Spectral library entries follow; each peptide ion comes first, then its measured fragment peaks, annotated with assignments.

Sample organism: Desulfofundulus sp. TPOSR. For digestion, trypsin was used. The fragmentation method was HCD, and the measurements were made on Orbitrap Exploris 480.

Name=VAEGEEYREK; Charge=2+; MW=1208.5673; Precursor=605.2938
1110.504 : 44.11 y9+;
1039.472 : 87.90 y8+;
1021.458 : 11.03 y8-H2O+;
965.671 : 7.34;
910.431 : 100.00 y7+;
853.409 : 13.68 y6+;
782.343 : 7.83;
724.366 : 27.70 y5+;
596.286 : 14.67 parent-H2O++;
595.322 : 25.00 y4+;
555.759 : 67.71 y9++;
537.752 : 13.21;
520.240 : 49.11 y8++;
512.524 : 7.75;
511.234 : 34.85 y8-H2O++;
455.720 : 16.81 y7++;
343.237 : 7.08;
300.157 : 11.42 b3+;
201.089 : 17.44 AE internal;
173.094 : 10.36 AE-CO internal;
171.128 : 7.12;
171.113 : 76.32 b2+;
163.357 : 7.38;
147.631 : 7.67;
143.118 : 65.07 a2+;
138.882 : 7.64;
137.234 : 6.85;
102.055 : 13.27 E immonium
Reliability: 99%

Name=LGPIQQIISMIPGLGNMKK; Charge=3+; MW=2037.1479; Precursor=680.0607
1288.704 : 2.89 y12+;
1195.698 : 1.22;
1176.652 : 3.72;
1175.632 : 7.68 y11+;
1088.590 : 3.34 y10+;
1081.612 : 8.95 b10+;
1063.597 : 7.06 b10-H2O+;
968.531 : 2.79;
963.036 : 1.62 y18++;
957.556 : 4.73 y9+;
950.551 : 11.42 b9+;
934.544 : 3.95 y17++;
932.561 : 13.51 b9-H2O+;
915.533 : 1.57;
911.517 : 1.39;
894.491 : 1.22;
893.501 : 1.43;
863.533 : 4.33 b8+;
847.503 : 1.87;
844.475 : 100.00 y8+;
837.459 : 3.25;
829.448 : 1.87 y15++;
827.453 : 4.41 y8-NH3+;
826.458 : 3.05;
820.947 : 1.60 y15-NH3++;
820.466 : 2.19 y15-H2O++;
819.483 : 2.66;
802.448 : 1.67;
780.454 : 4.32;
763.449 : 1.20;
762.457 : 2.53;
750.453 : 14.81 b7+;
747.420 : 13.34 y7+;
733.425 : 2.56 b7-NH3+;
732.440 : 1.38 b7-H2O+;
722.467 : 1.18;
717.378 : 2.05;
716.383 : 4.10;
698.367 : 11.18;
693.426 : 2.61;
690.398 : 3.02 y6+;
683.361 : 1.18;
637.369 : 6.97 b6+;
623.364 : 1.30;
620.350 : 2.76 b6-NH3+;
619.351 : 1.16 b6-H2O+;
580.347 : 3.01 PIQQI internal;
577.314 : 5.68 y5+;
570.276 : 3.02 PGLGNM internal;
552.319 : 1.40;
542.278 : 1.34;
524.286 : 1.17;
520.300 : 1.29 y4+;
520.214 : 1.16;
509.310 : 4.20 b5+;
496.266 : 1.30;
494.275 : 1.58;
492.279 : 1.28 b5-NH3+;
483.296 : 2.54 IQQI internal;
479.285 : 2.19 y9++;
475.790 : 5.83;
467.277 : 3.85;
466.785 : 6.51;
464.284 : 1.50;
439.228 : 2.36 PGLGN internal;
432.273 : 1.64;
422.741 : 49.80 y8++;
422.666 : 1.57;
422.206 : 2.81;
414.235 : 1.84;
413.732 : 1.69;
396.227 : 1.73 GPIQ internal;
390.735 : 2.94;
381.253 : 2.35 b4+;
375.730 : 1.28;
370.211 : 1.46 IQQ internal;
362.235 : 1.28;
361.738 : 1.67;
353.258 : 3.31 a4+;
353.186 : 2.06;
339.205 : 1.52 PIQ internal;
275.210 : 1.50 y2+;
268.168 : 2.57 b3+;
257.126 : 2.08 QQ internal;
242.152 : 1.62 IQ internal;
240.171 : 1.76 a3+;
219.081 : 2.06 SM internal;
217.138 : 1.18;
201.125 : 1.25 IS internal;
183.150 : 4.03;
183.113 : 1.72 IS-H2O internal;
173.129 : 1.50 IS-CO internal;
171.114 : 2.50 b2+;
155.082 : 4.42 GP internal;
147.114 : 3.98 y1+;
143.119 : 1.65 a2+;
129.103 : 5.16 y1-H2O+;
127.087 : 1.29 GP-CO internal;
120.082 : 1.72;
104.053 : 19.62 M immonium
Reliability: 99%

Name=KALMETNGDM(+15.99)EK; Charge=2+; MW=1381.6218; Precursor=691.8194
1270.341 : 5.07;
1254.550 : 24.09 y11+;
1236.536 : 7.40 b11+;
1190.531 : 27.28;
1183.502 : 23.02 y10+;
1173.512 : 5.63;
1119.504 : 25.94 y10-CH4SO+;
1070.419 : 34.92 y9+;
1006.404 : 22.26;
1003.802 : 4.19;
960.451 : 17.90 b9+;
939.372 : 34.59 y8+;
921.375 : 6.57 y8-H2O+;
875.381 : 22.35 y8-CH4SO+;
810.330 : 22.72 y7+;
746.341 : 14.41 y7-CH4SO+;
709.284 : 11.53 y6+;
683.304 : 20.49 parent-NH3++;
682.827 : 14.18 parent-H2O++;
674.360 : 8.35 b6+;
673.374 : 13.21;
659.821 : 100.00 parent-CH4SO++;
651.313 : 12.62;
595.245 : 9.04 y5+;
573.313 : 9.65 b5+;
545.288 : 8.24;
449.260 : 4.88;
444.266 : 10.29 b4+;
423.194 : 12.65 y3+;
333.232 : 6.18;
313.225 : 16.92 b3+;
296.199 : 4.98 b3-NH3+;
295.213 : 5.29 b3-H2O+;
261.160 : 4.42;
243.133 : 4.79;
215.123 : 5.28;
200.140 : 11.06 b2+;
197.165 : 5.43;
183.113 : 8.51 b2-NH3+;
148.609 : 5.02;
147.113 : 9.35 y1+;
143.033 : 4.72;
130.086 : 4.85 y1-NH3+;
129.103 : 83.47 y1-H2O+;
101.108 : 10.99 a1+
Reliability: 99%